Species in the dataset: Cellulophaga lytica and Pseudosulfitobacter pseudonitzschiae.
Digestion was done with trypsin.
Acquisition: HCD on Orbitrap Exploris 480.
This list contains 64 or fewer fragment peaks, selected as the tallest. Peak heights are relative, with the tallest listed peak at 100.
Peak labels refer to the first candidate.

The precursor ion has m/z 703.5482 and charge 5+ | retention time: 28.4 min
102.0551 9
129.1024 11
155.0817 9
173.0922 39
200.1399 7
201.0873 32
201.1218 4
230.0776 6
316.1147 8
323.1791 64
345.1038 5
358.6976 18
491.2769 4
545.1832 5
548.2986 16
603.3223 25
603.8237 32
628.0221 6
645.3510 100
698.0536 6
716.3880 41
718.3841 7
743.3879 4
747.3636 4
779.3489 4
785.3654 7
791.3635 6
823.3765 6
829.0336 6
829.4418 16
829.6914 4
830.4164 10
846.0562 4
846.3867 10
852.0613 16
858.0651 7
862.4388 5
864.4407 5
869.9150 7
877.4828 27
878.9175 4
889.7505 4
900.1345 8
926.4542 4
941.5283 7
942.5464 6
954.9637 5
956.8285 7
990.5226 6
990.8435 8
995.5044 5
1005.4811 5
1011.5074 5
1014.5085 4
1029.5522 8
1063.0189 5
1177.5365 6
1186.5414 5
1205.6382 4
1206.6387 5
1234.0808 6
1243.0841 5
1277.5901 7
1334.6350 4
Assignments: E immonium = 102.0551, int(PG) = 155.0817, a2 = 173.0922, b2 = 201.0873, int(LS) = 201.1218, int(DN) = 230.0776, b3 = 316.1147, y6(2+) = 323.1791, int(DND) = 345.1038, y7(2+) = 358.6976, y4 = 491.2769, b5 = 545.1832, y5 = 548.2986, y6 = 645.3510, y7 = 716.3880, b22(3+) = 791.3635, b23(3+) = 829.0336, b24(3+) = 858.0651, y24(3+) = 862.4388, y25(3+) = 900.1345, y9 = 942.5464, y27(3+) = 956.8285, y28(3+) = 990.5226, b22-H2O(2+) = 1177.5365, b22(2+) = 1186.5414, b23-H2O(2+) = 1234.0808, b23(2+) = 1243.0841, b24-H2O(2+) = 1277.5901, b25-NH3(2+) = 1334.6350
Possible identities:
1. AEDNDTGILSTHLHSEGQHAEELSLIAPGMGKR: 0.90
Mods: none | Elemental formula: C147H237N45O53S | Intensity explained: 60% | Bond coverage: 13 of 32 | Source protein: Beta-ketoacyl-[acyl-carrier-protein] synthase III (fabH, F0R9Z7) | Location: 174-206